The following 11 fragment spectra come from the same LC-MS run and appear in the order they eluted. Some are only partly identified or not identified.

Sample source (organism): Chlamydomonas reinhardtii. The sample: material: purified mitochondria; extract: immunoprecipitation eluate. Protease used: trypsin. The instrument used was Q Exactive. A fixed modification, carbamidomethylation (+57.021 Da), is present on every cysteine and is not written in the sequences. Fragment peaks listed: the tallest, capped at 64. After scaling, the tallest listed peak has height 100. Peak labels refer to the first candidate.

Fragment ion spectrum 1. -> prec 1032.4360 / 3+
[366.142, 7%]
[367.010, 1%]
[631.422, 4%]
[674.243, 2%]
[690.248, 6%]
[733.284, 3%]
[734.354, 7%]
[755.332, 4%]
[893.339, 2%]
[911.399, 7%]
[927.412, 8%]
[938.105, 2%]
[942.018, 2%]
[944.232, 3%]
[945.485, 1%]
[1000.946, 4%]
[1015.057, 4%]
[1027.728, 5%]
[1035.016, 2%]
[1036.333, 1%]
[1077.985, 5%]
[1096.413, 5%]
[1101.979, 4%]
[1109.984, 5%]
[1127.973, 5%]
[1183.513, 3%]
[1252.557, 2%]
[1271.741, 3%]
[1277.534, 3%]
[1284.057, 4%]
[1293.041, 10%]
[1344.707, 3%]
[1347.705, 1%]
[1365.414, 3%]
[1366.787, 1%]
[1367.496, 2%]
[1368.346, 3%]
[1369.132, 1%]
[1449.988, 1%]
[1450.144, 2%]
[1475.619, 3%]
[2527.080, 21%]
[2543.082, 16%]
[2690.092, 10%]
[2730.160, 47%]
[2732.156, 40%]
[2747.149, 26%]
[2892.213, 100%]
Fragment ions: none
Top candidate: unassigned

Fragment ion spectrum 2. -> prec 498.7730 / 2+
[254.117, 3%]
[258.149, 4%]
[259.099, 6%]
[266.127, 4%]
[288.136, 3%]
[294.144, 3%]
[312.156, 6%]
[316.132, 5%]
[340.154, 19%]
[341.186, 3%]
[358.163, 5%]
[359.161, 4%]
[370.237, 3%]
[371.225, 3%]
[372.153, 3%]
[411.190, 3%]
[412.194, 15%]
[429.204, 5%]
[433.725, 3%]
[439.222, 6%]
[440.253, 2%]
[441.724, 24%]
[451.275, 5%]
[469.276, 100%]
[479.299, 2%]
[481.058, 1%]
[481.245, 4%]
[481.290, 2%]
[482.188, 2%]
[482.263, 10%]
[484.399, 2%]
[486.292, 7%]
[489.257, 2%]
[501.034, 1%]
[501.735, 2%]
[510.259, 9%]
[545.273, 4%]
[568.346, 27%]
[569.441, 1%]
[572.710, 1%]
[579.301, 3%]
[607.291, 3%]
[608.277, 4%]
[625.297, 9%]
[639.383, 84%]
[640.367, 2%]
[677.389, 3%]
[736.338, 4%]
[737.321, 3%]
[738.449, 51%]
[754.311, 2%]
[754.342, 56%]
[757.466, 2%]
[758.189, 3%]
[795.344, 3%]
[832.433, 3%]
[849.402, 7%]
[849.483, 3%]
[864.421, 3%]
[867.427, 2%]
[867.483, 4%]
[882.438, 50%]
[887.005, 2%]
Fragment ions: 469.276: y5; 568.346: y6; 639.383: y7; 738.449: y8; 867.483: y9; 358.163: b3; 429.204: b4; 849.483: y9-H2O; 340.154: b3-H2O; 411.190: b4-H2O; 510.259: b5-H2O; 832.433: b9-H2O
Top candidate: EEVAVPAGPK [almost certain, 99%]

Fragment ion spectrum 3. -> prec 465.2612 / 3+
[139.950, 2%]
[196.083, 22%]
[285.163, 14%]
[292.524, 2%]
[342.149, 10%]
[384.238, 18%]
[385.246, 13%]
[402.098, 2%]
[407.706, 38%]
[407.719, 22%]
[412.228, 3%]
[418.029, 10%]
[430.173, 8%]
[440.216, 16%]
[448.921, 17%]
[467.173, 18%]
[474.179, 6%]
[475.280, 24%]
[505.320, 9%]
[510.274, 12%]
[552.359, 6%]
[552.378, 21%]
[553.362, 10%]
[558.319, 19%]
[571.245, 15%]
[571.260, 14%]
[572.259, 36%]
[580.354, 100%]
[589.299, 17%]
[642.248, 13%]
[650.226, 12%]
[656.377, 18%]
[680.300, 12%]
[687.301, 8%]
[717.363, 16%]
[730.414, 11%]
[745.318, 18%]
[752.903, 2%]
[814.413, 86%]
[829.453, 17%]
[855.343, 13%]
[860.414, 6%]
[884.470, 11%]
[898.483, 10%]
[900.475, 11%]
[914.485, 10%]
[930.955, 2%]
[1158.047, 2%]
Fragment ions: 589.299: y5; 717.363: y6; 814.413: y7; 407.706: y7^2; 285.163: b2; 384.238: b3; 580.354: b5; 552.359: a5
Top candidate: RQVPVPQDVMPK [more likely than not, 70%]

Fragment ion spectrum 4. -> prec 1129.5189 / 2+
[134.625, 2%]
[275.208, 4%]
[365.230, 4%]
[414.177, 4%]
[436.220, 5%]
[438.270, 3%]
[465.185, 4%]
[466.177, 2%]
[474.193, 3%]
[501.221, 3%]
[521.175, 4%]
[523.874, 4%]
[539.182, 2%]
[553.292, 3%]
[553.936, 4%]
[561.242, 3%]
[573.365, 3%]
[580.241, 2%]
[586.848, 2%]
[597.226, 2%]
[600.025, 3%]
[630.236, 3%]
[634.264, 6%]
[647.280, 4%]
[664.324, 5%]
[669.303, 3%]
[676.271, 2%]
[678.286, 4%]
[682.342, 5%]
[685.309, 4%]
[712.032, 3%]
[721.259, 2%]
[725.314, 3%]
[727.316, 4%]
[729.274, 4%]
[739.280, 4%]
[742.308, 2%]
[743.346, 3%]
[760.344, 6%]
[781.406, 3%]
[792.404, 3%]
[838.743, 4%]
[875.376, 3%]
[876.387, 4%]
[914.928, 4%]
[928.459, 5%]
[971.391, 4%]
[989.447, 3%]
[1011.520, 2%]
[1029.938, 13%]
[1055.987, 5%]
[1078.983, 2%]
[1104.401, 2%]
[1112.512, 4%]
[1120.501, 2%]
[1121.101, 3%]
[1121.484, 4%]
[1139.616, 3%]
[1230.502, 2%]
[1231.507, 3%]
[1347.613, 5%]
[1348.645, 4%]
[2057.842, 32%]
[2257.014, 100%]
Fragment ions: 275.208: y2; 438.270: y3; 553.292: y4; 682.342: y5; 781.406: y6; 760.344: b7; 875.376: b8; 664.324: y5-H2O; 630.236: b6-NH3; 971.391: b9-H2O; 1230.502: b11-H2O; 1231.507: b11-NH3; 1120.501: precursor-NH3^2; 2257.014: precursor; 876.387: b8 iso1
Top candidate: TSQNSELN[+0.9840]NMQDLVEDYKK selected as M+1 [about even, 50%]; else TSQNSELN[+0.9840]NMQ[+0.9840]DLVEDYKK [less likely, 10%]; else TSQNSELN[+0.9840]N[+0.9840]MQDLVEDYKK [less likely, 10%]; else TSQNSELNN[+0.9840]MQDLVEDYKK selected as M+1 [less likely, 10%]

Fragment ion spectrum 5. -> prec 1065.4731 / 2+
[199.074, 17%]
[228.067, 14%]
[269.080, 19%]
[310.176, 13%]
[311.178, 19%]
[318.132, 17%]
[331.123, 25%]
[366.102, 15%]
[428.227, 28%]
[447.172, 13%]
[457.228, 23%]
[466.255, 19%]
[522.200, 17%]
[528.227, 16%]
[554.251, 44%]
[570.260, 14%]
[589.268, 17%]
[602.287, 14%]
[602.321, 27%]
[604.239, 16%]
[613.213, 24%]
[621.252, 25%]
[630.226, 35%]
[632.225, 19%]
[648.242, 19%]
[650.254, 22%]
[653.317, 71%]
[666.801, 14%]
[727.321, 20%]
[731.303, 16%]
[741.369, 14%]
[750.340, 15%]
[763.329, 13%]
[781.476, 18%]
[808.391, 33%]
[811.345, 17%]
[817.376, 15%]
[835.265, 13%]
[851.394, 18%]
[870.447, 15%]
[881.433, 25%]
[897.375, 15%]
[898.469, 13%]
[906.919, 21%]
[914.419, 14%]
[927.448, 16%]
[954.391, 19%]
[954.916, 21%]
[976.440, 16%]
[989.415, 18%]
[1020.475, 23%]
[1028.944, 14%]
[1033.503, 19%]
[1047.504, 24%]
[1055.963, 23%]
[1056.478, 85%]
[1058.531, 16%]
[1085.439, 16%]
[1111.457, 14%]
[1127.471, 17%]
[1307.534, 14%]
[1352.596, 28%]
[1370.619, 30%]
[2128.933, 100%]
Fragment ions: 310.176: y2; 554.251: y4; 653.317: y5; 881.433: y7; 318.132: b3; 648.242: b6; 989.415: b9; 630.226: b6-H2O; 1055.963: precursor-H2O^2; 1056.478: precursor-NH3^2; 2128.933: precursor; 457.228: int. DLVE
Top candidate: TSQ[+0.9840]NSELNNMQDLVEDYK selected as M+1 [about even, 40%]

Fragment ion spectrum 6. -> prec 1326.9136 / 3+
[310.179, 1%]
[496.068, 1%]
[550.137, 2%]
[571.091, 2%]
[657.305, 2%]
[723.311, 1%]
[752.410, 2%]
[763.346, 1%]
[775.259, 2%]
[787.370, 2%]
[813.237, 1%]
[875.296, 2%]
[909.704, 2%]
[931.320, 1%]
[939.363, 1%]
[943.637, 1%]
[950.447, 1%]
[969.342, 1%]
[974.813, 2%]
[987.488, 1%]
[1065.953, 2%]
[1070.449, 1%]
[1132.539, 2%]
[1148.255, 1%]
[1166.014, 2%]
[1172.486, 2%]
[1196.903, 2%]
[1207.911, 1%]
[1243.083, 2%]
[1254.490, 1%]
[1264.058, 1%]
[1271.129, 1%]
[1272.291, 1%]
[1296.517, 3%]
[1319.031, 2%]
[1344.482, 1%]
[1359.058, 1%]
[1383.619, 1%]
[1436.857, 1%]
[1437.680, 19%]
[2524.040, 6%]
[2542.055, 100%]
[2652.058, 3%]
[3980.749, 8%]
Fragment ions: none
Top candidate: no confident match

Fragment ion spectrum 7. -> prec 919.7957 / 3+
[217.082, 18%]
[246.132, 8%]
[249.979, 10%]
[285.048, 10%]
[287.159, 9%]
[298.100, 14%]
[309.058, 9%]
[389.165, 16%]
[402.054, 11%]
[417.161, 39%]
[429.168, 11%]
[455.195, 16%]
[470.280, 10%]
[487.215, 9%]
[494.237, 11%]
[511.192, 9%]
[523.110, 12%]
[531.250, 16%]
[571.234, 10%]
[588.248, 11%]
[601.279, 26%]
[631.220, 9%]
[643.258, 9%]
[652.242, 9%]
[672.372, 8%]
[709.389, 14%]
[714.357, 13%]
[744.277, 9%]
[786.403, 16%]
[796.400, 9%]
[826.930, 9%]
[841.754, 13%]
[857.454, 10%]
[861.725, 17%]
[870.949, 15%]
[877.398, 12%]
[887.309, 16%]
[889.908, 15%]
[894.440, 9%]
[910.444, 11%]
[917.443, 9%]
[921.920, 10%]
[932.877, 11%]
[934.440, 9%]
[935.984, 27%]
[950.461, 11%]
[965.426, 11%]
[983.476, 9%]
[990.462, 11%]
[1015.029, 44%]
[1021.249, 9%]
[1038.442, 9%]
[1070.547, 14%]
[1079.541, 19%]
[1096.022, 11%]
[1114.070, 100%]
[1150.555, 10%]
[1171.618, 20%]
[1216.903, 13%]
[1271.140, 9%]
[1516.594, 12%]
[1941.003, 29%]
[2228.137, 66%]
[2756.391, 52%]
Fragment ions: 786.403: y13^2; 935.984: y16^2; 1015.029: y18^2; 2228.137: y20; 1271.140: y23^2; 217.082: b2; 417.161: b4; 601.279: b6; 950.461: b18^2; 487.215: y4-NH3; 1070.547: y19-NH3^2; 990.462: b19-NH3^2; 389.165: a4
Top candidate: TDAEIAQSAEVALSELRDPQ[+0.9840]KDVDR [less likely, 20%]; else TDAEIAQSAEVALSELRDPQKDVDR selected as M+1 [less likely, 15%]

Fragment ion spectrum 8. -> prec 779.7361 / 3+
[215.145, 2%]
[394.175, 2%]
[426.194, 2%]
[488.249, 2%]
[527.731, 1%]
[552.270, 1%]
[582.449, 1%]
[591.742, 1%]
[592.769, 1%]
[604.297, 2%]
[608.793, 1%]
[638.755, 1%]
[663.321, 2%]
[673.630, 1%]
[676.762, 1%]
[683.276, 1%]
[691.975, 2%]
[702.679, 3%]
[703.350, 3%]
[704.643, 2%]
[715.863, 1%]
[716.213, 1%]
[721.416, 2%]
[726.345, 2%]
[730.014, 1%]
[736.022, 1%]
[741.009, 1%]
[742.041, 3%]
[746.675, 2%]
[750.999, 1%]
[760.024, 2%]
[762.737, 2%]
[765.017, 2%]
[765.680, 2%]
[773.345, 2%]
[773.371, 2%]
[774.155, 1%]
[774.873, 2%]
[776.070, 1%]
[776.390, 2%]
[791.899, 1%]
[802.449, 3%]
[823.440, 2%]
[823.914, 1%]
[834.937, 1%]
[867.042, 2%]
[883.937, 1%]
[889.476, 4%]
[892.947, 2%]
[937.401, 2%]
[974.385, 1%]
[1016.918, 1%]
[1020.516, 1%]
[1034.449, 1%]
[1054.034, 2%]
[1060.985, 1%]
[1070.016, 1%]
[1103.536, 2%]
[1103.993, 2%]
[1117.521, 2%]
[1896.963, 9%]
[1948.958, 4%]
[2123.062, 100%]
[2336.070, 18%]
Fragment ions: 802.449: y7; 889.476: y8; 1020.516: y9; 834.937: y15^2; 1896.963: y17; 2123.062: y19; 742.041: y20^3; 883.937: y16-NH3^2; 1103.536: y20-H2O^2; 715.863: b13-H2O^2
Top candidate: ITPEIN[+0.9840]AHLAQQMSNLPVMTK [about even, 45%]

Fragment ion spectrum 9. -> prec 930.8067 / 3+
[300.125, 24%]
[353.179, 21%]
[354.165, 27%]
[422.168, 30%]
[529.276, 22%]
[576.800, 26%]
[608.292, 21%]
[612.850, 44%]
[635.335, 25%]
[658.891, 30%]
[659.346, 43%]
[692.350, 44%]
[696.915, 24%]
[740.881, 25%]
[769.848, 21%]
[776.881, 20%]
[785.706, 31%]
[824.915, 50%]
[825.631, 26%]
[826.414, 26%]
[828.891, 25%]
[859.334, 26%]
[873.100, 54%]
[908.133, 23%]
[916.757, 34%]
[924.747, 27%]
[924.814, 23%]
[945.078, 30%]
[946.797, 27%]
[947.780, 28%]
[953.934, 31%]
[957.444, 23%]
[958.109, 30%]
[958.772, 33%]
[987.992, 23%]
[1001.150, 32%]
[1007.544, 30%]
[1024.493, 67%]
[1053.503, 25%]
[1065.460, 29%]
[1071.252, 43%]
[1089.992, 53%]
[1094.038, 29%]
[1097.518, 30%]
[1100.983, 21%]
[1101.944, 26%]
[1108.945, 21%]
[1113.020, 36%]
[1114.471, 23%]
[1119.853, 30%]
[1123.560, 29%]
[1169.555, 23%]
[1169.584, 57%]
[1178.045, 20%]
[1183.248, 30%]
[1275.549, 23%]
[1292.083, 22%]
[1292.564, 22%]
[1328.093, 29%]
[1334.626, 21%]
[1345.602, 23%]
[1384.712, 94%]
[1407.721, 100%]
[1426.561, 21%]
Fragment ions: 1024.493: y9; 1123.560: y10; 957.444: b10; 1169.584: b12; 692.350: b14^2; 740.881: b15^2; 824.915: b17-H2O^2
Top candidate: TAFEGGLGHSLVVDPSVVDGFTNETLK selected as M+1 [less likely, 25%]

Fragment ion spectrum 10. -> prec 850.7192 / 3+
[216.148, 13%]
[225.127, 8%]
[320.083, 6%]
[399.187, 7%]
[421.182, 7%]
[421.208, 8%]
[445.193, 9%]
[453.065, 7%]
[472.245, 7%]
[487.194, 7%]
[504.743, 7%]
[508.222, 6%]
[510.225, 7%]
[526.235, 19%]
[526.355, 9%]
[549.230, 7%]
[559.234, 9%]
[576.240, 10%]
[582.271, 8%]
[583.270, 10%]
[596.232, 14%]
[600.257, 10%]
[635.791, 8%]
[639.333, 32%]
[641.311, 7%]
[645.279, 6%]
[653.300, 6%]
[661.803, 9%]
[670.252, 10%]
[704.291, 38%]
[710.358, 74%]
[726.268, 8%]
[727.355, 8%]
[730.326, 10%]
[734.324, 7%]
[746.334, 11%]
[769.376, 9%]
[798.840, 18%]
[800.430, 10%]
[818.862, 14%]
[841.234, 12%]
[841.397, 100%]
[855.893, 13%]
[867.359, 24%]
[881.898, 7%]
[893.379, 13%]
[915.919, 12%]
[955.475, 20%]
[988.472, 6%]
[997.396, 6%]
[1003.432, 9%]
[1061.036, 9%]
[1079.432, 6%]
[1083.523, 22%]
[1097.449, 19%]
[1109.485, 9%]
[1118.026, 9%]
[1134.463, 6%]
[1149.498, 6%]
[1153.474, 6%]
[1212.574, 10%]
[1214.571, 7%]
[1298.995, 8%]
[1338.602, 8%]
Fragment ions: none
Top candidate: unknown

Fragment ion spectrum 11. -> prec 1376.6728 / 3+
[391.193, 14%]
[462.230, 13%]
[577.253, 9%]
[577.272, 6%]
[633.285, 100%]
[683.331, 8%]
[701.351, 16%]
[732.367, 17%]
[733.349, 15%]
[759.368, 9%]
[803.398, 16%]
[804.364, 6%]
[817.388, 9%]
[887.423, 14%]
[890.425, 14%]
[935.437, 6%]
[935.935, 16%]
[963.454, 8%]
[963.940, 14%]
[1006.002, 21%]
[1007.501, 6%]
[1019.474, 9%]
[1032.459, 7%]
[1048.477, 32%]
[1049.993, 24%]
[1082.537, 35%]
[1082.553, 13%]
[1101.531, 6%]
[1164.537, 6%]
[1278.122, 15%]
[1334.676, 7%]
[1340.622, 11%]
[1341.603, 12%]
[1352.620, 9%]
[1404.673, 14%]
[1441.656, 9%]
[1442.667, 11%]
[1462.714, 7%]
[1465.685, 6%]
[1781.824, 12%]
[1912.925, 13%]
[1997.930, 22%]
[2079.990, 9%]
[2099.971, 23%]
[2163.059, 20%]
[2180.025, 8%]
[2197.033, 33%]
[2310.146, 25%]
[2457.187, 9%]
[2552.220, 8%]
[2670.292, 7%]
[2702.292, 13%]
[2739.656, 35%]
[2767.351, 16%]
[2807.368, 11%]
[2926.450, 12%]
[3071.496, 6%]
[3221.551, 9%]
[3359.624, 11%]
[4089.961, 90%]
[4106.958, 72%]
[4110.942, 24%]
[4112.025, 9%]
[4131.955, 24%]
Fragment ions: 935.437: y7; 1341.603: y11; 1442.667: y12; 1278.122: y24^2; 2702.292: y25; 391.193: b3; 577.253: b5-H2O; 1334.676: b25-H2O^2
Top candidate: VYQGM[+15.9949]LALYSRQFAAAADLLLDSTATFTASELFPYSR with an aluminium ion in place of three protons (+23.958 Da) (unlocalised) [about even, 40%]